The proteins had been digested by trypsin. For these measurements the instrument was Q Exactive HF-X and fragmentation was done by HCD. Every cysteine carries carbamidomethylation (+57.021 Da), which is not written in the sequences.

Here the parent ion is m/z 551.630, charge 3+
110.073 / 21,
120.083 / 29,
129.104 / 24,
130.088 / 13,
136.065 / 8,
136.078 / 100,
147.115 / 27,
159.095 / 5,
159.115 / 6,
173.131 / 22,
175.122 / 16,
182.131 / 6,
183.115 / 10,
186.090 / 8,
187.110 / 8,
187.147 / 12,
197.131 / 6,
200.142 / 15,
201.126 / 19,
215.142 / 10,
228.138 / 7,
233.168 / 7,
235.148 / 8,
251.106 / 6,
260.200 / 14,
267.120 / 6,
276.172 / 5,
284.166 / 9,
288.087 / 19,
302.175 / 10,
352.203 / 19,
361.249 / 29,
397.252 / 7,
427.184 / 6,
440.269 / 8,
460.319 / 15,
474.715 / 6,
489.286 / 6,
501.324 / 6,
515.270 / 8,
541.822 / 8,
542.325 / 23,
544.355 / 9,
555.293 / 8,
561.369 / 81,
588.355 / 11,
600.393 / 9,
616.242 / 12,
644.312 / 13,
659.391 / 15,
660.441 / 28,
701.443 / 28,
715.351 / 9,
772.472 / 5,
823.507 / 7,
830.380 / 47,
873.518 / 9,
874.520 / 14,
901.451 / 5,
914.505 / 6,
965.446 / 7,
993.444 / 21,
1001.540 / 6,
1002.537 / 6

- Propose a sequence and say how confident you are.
  1. TLHYEADYVTVTLK, probability 99%

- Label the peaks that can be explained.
  136.078: immonium Y
561.369: y5
830.380: b7
361.249: y3
660.441: y6
147.115: y1
129.104: y1-H2O
173.131: VT-CO internal
993.444: b8
110.073: immonium H
352.203: b3
201.126: VT internal
460.319: y4
260.200: y2
130.088: y1-NH3
644.312: b5
187.147: a2
302.175: TVT internal
183.115: VT-H2O internal
215.142: b2
284.166: TVT-H2O internal
715.351: b6
515.270: b4
965.446: a8
823.507: y7
197.131: b2-H2O

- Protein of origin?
  Aminopeptidase P family protein (CNY62_01680, A0A1D2KV11, Brochothrix thermosphacta), residues 90 to 103; the same sequence is also encoded elsewhere (other genes: 1).

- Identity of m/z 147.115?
  m/z 147.115 corresponds to y1, i.e. the last residue (K), charge 1+.

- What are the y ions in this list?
  y1, y2, y3, y4, y5, y6 and y7.